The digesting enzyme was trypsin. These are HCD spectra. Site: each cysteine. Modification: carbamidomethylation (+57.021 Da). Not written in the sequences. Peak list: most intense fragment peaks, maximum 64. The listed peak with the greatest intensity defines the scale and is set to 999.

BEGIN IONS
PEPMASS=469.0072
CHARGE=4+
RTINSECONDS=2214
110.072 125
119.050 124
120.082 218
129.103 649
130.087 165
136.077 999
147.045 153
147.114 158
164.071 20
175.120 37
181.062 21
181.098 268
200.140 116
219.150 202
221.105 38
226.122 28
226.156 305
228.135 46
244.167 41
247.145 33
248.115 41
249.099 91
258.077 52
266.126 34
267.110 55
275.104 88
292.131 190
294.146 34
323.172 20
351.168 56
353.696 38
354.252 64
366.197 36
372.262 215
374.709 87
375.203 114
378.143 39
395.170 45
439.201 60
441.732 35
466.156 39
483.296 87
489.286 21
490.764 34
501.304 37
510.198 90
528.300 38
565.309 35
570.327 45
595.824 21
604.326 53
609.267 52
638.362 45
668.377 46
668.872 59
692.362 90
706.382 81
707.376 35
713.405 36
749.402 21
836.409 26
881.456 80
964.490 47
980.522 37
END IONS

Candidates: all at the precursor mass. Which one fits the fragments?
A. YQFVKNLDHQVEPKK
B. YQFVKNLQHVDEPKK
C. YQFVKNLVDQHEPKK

Answer C: YQFVKNLVDQHEPKK. b and y ions that find a matching peak: 9 for A, 9 for B and 11 for C.

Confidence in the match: 0.99
Labelled peaks:
* 147.114 = y1
* 372.262 = y3
* 501.304 = y4
* 638.362 = y5
* 881.456 = y7
* 980.522 = y8
* 490.764 = y8²⁺
* 604.326 = y10²⁺
* 668.377 = y11²⁺
* 292.131 = b2
* 439.201 = b3
* 129.103 = y1-H2O
* 130.087 = y1-NH3
* 354.252 = y3-H2O
* 483.296 = y4-H2O
* 749.402 = y6-NH3
* 374.709 = y6-H2O²⁺
* 375.203 = y6-NH3²⁺
* 275.104 = b2-NH3
* 200.140 = internal NL-CO
* 219.150 = internal FV-CO
* 226.156 = internal PK
* 228.135 = internal NL
* 247.145 = internal FV
* 249.099 = internal HE-H2O
* 266.126 = internal QH
* 267.110 = internal HE
* 395.170 = internal QHE
* 489.286 = internal FVKN
* 510.198 = internal DQHE
* 110.072 = immonium H
* 120.082 = immonium F
* 136.077 = immonium Y
* 668.872 = y11²⁺ iso1